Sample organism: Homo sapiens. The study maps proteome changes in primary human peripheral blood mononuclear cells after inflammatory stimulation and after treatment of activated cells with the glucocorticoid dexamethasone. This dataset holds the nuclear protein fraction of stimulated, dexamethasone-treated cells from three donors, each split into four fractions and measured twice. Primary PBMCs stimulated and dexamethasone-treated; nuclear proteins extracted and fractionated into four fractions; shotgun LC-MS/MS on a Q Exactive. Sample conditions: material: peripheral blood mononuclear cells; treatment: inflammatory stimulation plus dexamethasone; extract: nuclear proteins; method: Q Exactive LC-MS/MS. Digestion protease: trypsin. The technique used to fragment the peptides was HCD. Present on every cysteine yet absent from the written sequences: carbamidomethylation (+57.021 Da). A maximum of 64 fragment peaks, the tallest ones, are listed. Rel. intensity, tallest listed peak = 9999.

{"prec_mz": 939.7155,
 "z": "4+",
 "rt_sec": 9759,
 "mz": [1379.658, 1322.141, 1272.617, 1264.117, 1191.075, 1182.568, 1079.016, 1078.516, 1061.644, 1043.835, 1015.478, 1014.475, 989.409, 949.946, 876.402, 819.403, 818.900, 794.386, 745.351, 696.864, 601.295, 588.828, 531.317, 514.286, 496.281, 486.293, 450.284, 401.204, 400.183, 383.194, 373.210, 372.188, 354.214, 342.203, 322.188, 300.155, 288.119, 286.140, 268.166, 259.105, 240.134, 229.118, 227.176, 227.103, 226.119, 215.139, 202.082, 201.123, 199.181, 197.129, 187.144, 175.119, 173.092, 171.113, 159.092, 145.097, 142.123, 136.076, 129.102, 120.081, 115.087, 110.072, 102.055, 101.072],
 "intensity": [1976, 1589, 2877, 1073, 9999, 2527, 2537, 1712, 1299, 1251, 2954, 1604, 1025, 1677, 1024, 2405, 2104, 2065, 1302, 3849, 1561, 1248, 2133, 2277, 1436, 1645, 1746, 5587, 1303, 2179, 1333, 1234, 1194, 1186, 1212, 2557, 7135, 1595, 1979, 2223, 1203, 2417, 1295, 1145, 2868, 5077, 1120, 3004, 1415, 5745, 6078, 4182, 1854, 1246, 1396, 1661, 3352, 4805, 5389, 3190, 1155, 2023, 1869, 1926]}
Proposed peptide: ITADLLSNGIDVYPQKEFDEDSEDRLVNEKFR (very high)
Modifications: none; Formula: C164H255N43O58; Calculated monoisotopic mass: 3754.8326 Da; Explained intensity: 84%; Bond coverage: 18 of 31; From protein: Septin-9 (SEPTIN9, Q9UHD8); Location: 461-492; Order not shown by the fragments: I1-T2, A3-D4, S7-I10, P14-Q15, F18-D19, E20-D21, S22-E23, R25-E29
Peak annotations: y1 175.119; y2 322.188; y3 450.284; y8 2+ 531.317; y9 2+ 588.828; y11 2+ 696.864; y13 2+ 818.900; y15 2+ 949.946; y16 2+ 1014.475; y17 2+ 1078.516; y19 2+ 1191.075; y19 3+ 794.386; y20 2+ 1272.617; y21 2+ 1322.141; y22 2+ 1379.658; y26 3+ 1043.835; b2 215.139; b4 401.204; b5 514.286; b21 2+ 1182.568; b2-H2O 197.129; b3-H2O 268.166; b4-H2O 383.194; b5-H2O 496.281; a2 187.144; a4 373.210; a5 486.293; internal TA-CO 145.097; internal GI 171.113; internal TA 173.092; internal LL-CO 199.181; internal LS 201.123; internal SN 202.082; internal PQ 226.119; internal LL 227.176; internal DL 229.118; internal SNG 259.105; internal GID 286.140; internal TAD 288.119; internal ADL 300.155; internal DLL 342.203; internal PQK 354.214; internal NEK 372.188; internal NGID 400.183; internal PQKEFD 745.351; imm. Q 101.072; imm. E 102.055; imm. F 120.081; imm. Y 136.076; y13 2+ 13C 819.403; y17 2+ 13C 1079.016